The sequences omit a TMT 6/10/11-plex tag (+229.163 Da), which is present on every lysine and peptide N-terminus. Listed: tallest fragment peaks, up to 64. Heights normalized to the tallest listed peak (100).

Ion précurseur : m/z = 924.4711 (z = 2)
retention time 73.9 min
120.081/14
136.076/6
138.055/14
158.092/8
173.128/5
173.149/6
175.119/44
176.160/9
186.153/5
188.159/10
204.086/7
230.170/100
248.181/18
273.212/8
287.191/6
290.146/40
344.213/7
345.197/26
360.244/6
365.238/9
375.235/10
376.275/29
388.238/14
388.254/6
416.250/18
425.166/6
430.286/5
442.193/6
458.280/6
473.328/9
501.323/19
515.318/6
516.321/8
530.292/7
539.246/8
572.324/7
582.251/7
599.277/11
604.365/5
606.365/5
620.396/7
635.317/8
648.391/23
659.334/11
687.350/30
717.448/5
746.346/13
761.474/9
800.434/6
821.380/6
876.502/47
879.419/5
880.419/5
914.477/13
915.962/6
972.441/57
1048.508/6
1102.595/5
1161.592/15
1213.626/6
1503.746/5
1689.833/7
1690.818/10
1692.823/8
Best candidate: N(deam)LNDLNLGEMESLR
Assignment confidence: confident
Also possible: none found
Mods: deamidation on N1
Chemical formula: C74[13C]4H131N20[15N]O28S
Mass error: -1.1 ppm
Cleavages seen: 10 of 13
Order not fixed by the main ion series: G8-E9, M10-E11, S12-L13
Interpreted peaks:
mz,ion
158.092,y1-NH3
175.119,y1
230.170,cleaved tag
345.197,b1
375.235,y3
430.286,a2
458.280,b2
572.324,b3
635.317,y5
687.350,b4
746.346,y6-H2O
800.434,b5
821.380,y7
914.477,b6
915.962,p-NH3++
1048.508,y9
1161.592,y10
1213.626,b9
1503.746,y13

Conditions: The origin of the sample is Haliotis discus hannai. The digestion used trypsin. Data were collected with HCD fragmentation on LTQ FT.